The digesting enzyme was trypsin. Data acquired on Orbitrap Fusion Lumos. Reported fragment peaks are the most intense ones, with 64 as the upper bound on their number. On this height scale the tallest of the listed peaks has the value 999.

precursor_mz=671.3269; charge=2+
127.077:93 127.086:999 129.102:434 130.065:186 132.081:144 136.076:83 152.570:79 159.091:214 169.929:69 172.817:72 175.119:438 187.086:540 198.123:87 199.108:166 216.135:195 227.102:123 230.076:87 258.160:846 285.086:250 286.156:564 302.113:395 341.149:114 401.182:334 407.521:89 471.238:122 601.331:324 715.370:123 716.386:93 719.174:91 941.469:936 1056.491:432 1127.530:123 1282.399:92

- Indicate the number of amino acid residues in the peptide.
  Residue count: 11.

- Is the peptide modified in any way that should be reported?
  No, nothing to report.

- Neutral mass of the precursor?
  The expression (m/z − 1.00728) × 2 evaluates to 1340.639 Da.

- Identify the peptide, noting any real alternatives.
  {"VWDPENPLTDR": "very strong"}

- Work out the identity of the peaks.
  y1 175.119, y5 601.331, y6 715.370, y8 941.469, y8²⁺ 471.238, y9 1056.491, b2 286.156, b3 401.182, a2 258.160, internal PE-CO 199.108, internal PE 227.102, internal WD 302.113, immonium W 159.091